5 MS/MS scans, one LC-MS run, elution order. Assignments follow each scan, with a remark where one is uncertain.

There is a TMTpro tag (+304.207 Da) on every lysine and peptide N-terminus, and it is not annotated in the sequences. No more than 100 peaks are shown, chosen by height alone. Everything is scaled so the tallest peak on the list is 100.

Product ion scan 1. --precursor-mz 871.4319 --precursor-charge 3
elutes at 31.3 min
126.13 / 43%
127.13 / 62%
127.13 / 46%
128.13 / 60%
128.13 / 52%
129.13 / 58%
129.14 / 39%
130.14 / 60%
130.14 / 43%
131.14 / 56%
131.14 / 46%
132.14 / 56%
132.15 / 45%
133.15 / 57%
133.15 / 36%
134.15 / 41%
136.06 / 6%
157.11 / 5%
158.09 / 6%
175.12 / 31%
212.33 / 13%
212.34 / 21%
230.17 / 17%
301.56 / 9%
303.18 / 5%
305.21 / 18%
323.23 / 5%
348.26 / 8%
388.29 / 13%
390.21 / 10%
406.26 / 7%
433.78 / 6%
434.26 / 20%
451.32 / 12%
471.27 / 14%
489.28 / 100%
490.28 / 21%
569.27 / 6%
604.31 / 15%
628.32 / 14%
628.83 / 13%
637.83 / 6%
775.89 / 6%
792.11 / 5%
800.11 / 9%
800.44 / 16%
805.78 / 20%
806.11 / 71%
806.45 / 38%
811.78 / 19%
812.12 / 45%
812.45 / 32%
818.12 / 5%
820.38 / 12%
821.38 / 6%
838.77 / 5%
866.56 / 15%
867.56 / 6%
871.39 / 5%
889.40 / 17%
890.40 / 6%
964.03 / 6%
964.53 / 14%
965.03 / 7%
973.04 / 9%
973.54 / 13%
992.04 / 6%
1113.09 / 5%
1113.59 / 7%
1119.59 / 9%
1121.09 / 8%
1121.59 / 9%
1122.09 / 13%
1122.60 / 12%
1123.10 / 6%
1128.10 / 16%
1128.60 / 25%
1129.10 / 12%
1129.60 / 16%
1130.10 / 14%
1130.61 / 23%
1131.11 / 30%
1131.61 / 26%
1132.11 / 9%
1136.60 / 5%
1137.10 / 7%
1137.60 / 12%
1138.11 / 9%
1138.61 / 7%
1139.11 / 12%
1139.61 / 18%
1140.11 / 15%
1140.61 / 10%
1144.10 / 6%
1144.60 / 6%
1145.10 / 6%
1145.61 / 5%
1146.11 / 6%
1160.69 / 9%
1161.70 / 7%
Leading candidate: EKPAGS(+79.97)PIRS(+79.97)SEDVSQR via the M+1 peak
Probability correct: 65%
Also possible: EKPAGS(+79.97)PIRSS(+79.97)EDVSQR via the M+1 peak (30%)
The doubt is over which residue is modified.
Ions assigned (first sequence): 489.28 y4; 127.13 reporter ion; 130.14 reporter ion; 128.13 reporter ion; 129.13 reporter ion; 133.15 reporter ion; 131.14 reporter ion; 132.14 reporter ion; 128.13 reporter ion; 127.13 reporter ion; 131.14 reporter ion; 132.15 reporter ion; 126.13 reporter ion; 130.14 reporter ion; 134.15 reporter ion; 129.14 reporter ion; 133.15 reporter ion; 175.12 y1; 490.28 y4 13C; 434.26 b1; 305.21 intact tag; 889.40 y8-H3PO4; 866.56 b2; 604.31 y5; 471.27 y4-H2O; 628.32 y11-H3PO4++; 628.83 y11-H3PO4++ 13C; 820.38 y7; 390.21 y3; 1160.69 b6-H3PO4; 406.26 a1; 1161.70 b6-H3PO4 13C; 821.38 y7 13C; 158.09 y1-NH3; 433.78 b2++; 867.56 b2 13C; 890.40 y8-H3PO4 13C; 303.18 y2; 157.11 y1-H2O

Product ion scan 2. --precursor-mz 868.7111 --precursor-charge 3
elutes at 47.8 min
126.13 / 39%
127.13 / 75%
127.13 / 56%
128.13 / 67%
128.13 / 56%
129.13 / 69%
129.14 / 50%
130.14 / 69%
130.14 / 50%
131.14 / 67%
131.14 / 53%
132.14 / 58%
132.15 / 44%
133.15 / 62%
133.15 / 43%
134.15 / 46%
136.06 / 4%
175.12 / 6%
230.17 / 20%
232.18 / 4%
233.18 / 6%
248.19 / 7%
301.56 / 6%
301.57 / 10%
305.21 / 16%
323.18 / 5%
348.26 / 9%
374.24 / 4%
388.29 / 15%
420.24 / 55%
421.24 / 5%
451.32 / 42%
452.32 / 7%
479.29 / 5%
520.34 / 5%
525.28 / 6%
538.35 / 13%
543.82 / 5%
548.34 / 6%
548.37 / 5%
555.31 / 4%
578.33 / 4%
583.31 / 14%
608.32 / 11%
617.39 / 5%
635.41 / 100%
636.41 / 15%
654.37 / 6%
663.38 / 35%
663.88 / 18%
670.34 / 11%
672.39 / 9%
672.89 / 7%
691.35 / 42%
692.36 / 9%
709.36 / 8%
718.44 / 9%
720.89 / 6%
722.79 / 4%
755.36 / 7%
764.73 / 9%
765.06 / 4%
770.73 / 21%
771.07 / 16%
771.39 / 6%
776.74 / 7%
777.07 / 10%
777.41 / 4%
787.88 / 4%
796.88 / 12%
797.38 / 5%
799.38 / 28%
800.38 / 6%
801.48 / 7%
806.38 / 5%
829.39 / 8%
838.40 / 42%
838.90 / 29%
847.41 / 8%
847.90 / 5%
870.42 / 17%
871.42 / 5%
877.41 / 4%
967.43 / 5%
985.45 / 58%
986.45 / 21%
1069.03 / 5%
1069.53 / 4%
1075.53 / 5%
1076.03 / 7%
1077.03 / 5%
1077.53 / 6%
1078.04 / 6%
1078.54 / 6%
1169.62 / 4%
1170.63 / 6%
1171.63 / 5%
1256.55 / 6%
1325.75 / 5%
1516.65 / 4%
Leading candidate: DYSEADGLS(+79.97)ERT(+79.97)T(+79.97)PSK
Probability correct: 95%
Also possible: n/a
Ions assigned: 635.41 y3; 127.13 reporter ion; 129.13 reporter ion; 130.14 reporter ion; 128.13 reporter ion; 131.14 reporter ion; 133.15 reporter ion; 985.45 b6; 132.14 reporter ion; 127.13 reporter ion; 128.13 reporter ion; 420.24 b1; 131.14 reporter ion; 129.14 reporter ion; 130.14 reporter ion; 134.15 reporter ion; 132.15 reporter ion; 133.15 reporter ion; 451.32 y1; 126.13 reporter ion; 799.38 b4; 986.45 b6 13C; 870.42 b5; 305.21 intact tag; 636.41 y3 13C; 583.31 b2; 538.35 y2; 670.34 b3; 718.44 y4-H3PO4; 755.36 b11-H3PO4++; 452.32 y1 13C; 771.39 a4; 800.38 b4 13C; 617.39 y3-H2O; 421.24 b1 13C; 520.34 y2-H2O; 871.42 b5 13C; 967.43 b6-H2O; 555.31 a2

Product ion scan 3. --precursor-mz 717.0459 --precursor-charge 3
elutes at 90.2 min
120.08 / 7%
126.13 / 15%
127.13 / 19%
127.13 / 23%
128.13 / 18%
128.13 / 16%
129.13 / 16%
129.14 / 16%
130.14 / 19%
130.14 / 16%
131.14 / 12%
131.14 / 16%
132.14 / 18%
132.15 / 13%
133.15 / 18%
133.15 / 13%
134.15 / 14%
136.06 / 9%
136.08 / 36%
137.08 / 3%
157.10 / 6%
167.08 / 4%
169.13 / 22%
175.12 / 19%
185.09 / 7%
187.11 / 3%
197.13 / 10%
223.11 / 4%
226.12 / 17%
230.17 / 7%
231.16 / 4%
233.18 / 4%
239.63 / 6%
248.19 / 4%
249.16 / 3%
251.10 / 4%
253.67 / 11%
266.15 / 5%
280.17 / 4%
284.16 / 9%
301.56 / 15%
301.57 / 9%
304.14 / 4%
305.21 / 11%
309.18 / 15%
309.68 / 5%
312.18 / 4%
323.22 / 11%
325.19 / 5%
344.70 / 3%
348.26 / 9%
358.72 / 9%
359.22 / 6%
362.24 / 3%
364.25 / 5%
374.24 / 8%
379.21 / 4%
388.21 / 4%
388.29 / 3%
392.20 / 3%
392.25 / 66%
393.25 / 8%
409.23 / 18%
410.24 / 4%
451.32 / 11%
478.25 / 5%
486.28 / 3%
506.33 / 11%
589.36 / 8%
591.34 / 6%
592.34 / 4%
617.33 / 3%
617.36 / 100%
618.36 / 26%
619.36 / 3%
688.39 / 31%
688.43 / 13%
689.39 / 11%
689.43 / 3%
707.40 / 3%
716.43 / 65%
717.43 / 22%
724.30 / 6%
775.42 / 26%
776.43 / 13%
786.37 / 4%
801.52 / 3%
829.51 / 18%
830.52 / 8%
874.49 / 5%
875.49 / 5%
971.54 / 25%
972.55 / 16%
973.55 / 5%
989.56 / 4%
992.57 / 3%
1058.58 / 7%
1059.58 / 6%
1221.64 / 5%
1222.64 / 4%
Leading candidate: SPQVLYSPVSPLS(+79.97)PHR via the M+1 peak
Probability correct: 99%
Also possible: n/a
Ions assigned: 617.36 b3; 392.25 b1; 136.08 Imm-Y; 688.39 y6-H3PO4; 618.36 b3 13C; 775.42 y7-H3PO4; 971.54 y9-H3PO4; 127.13 reporter ion; 169.13 int. PV-CO; 175.12 y1; 127.13 reporter ion; 130.14 reporter ion; 132.14 reporter ion; 409.23 y3; 829.51 b5; 128.13 reporter ion; 133.15 reporter ion; 226.12 int. PQ; 130.14 reporter ion; 129.13 reporter ion; 128.13 reporter ion; 129.14 reporter ion; 972.55 y9-H3PO4 13C; 131.14 reporter ion; 126.13 reporter ion; 134.15 reporter ion; 132.15 reporter ion; 133.15 reporter ion; 776.43 y7-H3PO4 13C; 131.14 reporter ion; 305.21 intact tag; 689.39 y6-H3PO4 13C; 197.13 int. PV; 284.16 int. SPV; 589.36 a3; 830.52 b5 13C; 393.25 b1 13C; 1058.58 y10-H3PO4; 185.09 int. SP; 239.63 y4-H3PO4++; 157.10 int. SP-CO; 1059.58 y10-H3PO4 13C; 591.34 y5-H3PO4; 364.25 a1; 874.49 y8-H3PO4; 478.25 y4-H3PO4; 875.49 y8-H3PO4 13C; 266.15 int. SPV-H2O; 1221.64 y11-H3PO4; 973.55 y9-H3PO4 13C2; 325.19 int. PQV; 251.10 int. YS; 1222.64 y11-H3PO4 13C; 388.21 y7-H3PO4++; 223.11 int. YS-CO; 410.24 y3 13C; 786.37 y6; 592.34 y5-H3PO4 13C; 312.18 y2; 167.08 int. SP-H2O; 344.70 y6-H3PO4++; 187.11 int. VS; 392.20 y3-NH3; 992.57 b6; 801.52 a5; 486.28 y9-H3PO4++; 619.36 b3 13C2; 137.08 Imm-Y 13C

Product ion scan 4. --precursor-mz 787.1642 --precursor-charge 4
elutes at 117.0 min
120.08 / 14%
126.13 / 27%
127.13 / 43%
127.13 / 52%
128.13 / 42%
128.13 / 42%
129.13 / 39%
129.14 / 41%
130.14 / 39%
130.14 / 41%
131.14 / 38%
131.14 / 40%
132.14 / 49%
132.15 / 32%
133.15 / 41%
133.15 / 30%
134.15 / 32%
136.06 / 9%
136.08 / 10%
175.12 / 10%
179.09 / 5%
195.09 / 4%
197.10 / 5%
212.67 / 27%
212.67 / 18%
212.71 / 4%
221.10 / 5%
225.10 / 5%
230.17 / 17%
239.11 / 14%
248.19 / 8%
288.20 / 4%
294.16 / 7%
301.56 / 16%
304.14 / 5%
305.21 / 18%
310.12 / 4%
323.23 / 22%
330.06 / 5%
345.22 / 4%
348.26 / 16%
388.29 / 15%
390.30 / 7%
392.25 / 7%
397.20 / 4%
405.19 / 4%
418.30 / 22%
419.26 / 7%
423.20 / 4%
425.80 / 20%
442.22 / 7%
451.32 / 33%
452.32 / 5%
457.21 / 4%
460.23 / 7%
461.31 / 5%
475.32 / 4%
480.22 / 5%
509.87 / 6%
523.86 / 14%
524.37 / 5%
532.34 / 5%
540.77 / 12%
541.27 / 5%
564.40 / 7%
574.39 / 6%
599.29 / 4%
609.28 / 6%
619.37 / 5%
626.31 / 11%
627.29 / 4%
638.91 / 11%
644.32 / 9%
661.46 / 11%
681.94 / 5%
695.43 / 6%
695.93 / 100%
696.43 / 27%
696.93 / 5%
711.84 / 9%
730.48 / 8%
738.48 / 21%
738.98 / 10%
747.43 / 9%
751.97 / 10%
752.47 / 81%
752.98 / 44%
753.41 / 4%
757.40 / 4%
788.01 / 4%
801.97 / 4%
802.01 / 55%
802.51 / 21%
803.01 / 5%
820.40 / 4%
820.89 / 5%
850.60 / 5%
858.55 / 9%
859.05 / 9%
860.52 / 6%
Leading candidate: NLSQIENVHGY(+79.97)VLQSHIS(+79.97)PLK via the M+1 peak
Probability correct: 80%
Also possible: n/a
Ions assigned: 127.13 reporter ion; 132.14 reporter ion; 127.13 reporter ion; 128.13 reporter ion; 128.13 reporter ion; 130.14 reporter ion; 133.15 reporter ion; 129.14 reporter ion; 131.14 reporter ion; 130.14 reporter ion; 129.13 reporter ion; 131.14 reporter ion; 451.32 y1; 134.15 reporter ion; 132.15 reporter ion; 133.15 reporter ion; 126.13 reporter ion; 305.21 intact tag; 661.46 y3; 136.08 Imm-Y; 747.43 b4; 730.48 y4-H3PO4; 564.40 y2; 419.26 b1; 860.52 b5; 820.89 b11++ 13C; 452.32 y1 13C; 532.34 b2; 619.37 b3; 820.40 b11++

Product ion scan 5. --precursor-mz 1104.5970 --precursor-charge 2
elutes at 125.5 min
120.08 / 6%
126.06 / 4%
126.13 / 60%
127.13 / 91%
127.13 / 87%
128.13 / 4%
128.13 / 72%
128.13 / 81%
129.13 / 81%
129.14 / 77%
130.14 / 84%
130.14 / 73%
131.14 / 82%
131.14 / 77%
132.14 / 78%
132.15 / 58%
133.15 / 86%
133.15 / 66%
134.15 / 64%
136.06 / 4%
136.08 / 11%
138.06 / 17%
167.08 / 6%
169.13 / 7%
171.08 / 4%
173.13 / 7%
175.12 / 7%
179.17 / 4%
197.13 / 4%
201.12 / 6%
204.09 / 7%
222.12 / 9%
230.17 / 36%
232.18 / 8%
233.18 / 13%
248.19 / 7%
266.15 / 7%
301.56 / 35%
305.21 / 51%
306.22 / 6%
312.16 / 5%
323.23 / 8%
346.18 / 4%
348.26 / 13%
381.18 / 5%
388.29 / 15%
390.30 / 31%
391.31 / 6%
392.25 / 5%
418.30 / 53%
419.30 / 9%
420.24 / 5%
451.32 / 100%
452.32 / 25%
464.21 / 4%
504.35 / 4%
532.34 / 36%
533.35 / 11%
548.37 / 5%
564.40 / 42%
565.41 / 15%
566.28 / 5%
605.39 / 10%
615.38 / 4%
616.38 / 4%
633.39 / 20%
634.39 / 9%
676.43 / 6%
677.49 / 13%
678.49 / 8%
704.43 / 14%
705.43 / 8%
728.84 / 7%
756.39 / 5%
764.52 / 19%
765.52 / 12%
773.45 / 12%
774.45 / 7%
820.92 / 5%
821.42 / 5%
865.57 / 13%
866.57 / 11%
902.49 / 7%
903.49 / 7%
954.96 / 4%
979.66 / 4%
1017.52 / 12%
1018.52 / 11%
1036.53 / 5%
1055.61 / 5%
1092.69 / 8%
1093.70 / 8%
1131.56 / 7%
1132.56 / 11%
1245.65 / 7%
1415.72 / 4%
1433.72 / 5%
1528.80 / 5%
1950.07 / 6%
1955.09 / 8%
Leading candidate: LNTAS(+79.97)EDNLTSLLK via the M+1 peak
Probability correct: 99%
Also possible: n/a
Ions assigned: 451.32 y1; 127.13 reporter ion; 127.13 reporter ion; 133.15 reporter ion; 130.14 reporter ion; 131.14 reporter ion; 129.13 reporter ion; 128.13 reporter ion; 132.14 reporter ion; 131.14 reporter ion; 129.14 reporter ion; 130.14 reporter ion; 128.13 reporter ion; 133.15 reporter ion; 134.15 reporter ion; 126.13 reporter ion; 132.15 reporter ion; 418.30 b1; 305.21 intact tag; 564.40 y2; 532.34 b2; 390.30 a1; 452.32 y1 13C; 633.39 b3; 764.52 y4; 565.41 y2 13C; 704.43 b4; 677.49 y3; 865.57 y5; 765.52 y4 13C; 1017.52 b7-H3PO4; 773.45 b5-H3PO4; 1018.52 b7-H3PO4 13C; 533.35 b2 13C; 1132.56 b8-H3PO4 13C; 866.57 y5 13C; 605.39 a3; 419.30 b1 13C; 634.39 b3 13C; 1093.70 y7 13C; 678.49 y3 13C; 705.43 b4 13C; 1092.69 y7; 774.45 b5-H3PO4 13C; 902.49 b6-H3PO4; 903.49 b6-H3PO4 13C; 173.13 int. SL-CO; 1131.56 b8-H3PO4; 676.43 a4; 201.12 int. SL; 391.31 a1 13C; 306.22 intact tag 13C; 615.38 b3-H2O; 504.35 a2; 616.38 b3-H2O 13C; 128.13 reporter ion

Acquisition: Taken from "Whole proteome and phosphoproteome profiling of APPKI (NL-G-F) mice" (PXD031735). The sample comes from Mus musculus. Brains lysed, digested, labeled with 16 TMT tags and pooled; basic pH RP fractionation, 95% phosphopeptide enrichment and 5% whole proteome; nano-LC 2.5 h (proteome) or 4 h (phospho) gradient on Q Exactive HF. Sample details: material: brain. Protease used: trypsin. Acquisition details: instrument Q Exactive HF, fragmentation HCD.